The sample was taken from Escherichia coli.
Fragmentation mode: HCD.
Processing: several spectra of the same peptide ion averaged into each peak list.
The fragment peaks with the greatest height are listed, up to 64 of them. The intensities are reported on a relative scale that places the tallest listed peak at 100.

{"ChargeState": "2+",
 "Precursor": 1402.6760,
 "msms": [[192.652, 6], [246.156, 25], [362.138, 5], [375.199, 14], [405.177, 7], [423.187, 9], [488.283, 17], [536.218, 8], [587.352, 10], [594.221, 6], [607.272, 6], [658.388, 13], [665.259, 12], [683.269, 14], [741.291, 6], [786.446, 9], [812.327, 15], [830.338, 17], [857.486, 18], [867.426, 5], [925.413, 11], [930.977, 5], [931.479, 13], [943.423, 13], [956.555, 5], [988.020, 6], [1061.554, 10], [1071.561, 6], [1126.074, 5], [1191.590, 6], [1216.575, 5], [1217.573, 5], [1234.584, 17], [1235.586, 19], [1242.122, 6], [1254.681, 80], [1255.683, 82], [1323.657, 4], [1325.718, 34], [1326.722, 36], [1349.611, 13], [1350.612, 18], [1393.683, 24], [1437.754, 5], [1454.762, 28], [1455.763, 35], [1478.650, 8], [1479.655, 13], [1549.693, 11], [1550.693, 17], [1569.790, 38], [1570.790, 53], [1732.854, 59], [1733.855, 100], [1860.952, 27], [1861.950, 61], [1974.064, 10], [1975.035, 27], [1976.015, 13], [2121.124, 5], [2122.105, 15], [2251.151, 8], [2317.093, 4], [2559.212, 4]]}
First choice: ASYTMEFLKYDEAPSN(deam)VAQAVIEAR
Reliability: 99%
Source protein: Elongation factor G (fusA, P0A6M8)
Order not fixed by the main ion series: A1-S2, P14-S15, A24-R25
Ions assigned:
1733.86 → y16
1255.68 → y12
1861.95 → y17
1570.79 → y15
1326.72 → y13
1455.76 → y14
1975.04 → y18
246.16 → y2
1393.68 → precursor-H2O++
1235.59 → b10 M+1
1350.61 → b11 M+1
857.49 → y8
488.28 → y4
1234.58 → b10
830.34 → b7
1550.69 → b13 M+1
812.33 → b7-H2O
2122.11 → y19
375.20 → y3
683.27 → b6
1976.02 → y18 M+1
943.42 → b8
1349.61 → b11
1479.66 → b12 M+1
658.39 → y6
931.48 → y17++
665.26 → b6-H2O
1549.69 → b13
925.41 → b8-H2O
1061.55 → y19++
587.35 → y5
786.45 → y7
423.19 → b4
1478.65 → b12
2251.15 → y20
536.22 → b5-H2O
405.18 → b4-H2O
988.02 → y18++
1242.12 → y22++
1071.56 → y10
1191.59 → y21++
1217.57 → b10-NH3
956.56 → y9
1126.07 → y20++
1437.75 → y14-H2O
867.43 → y16++
362.14 → internal TME
1216.58 → b10-H2O
2559.21 → b23
2317.09 → b21
1323.66 → y23++